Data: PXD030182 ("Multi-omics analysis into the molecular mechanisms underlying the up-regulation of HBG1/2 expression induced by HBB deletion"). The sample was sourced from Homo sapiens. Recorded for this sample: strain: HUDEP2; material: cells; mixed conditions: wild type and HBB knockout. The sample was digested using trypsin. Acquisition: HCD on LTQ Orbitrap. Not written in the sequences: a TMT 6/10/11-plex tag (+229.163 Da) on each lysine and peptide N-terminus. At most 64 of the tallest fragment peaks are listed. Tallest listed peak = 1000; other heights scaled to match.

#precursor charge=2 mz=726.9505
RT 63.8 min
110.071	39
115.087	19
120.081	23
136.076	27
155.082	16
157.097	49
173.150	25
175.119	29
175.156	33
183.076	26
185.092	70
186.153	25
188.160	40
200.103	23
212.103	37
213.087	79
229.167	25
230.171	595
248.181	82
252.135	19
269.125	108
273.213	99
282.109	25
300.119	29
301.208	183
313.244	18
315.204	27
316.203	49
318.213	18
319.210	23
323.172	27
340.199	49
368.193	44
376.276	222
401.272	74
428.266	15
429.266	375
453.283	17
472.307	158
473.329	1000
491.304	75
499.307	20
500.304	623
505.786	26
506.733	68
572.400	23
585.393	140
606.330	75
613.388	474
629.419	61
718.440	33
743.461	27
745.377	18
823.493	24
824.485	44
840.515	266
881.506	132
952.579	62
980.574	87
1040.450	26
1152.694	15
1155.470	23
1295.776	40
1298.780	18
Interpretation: AQALPNGVPK (near certain)
PTMs: only the fixed ones | Chemical formula: C60[13C]8H115N15[15N]2O17 | Calculated mass: 1451.8866 Da | Precursor error: -0.1 ppm | Explained intensity: 80% | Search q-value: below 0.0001 | Protein match: (E3-independent) E2 ubiquitin-conjugating enzyme (UBE2O, Q9C0C9) | Organism: Homo sapiens | Measured neutral mass: 1451.886 Da
Fragment assignments:
157.097 GV internal
200.103 QA internal
212.103 PN internal
230.171 cleaved tag
269.125 PNG internal
273.213 a1
301.208 b1
368.193 PNGV internal
376.276 y1
401.272 a2
429.266 b2
472.307 a3
473.329 y2
500.304 b3
572.400 y3
585.393 a4
613.388 b4
629.419 y4
718.440 precursor-NH3 2+
743.461 y5
823.493 y6-NH3
824.485 b6
840.515 y6
881.506 b7
952.579 a8
980.574 b8
1152.694 y9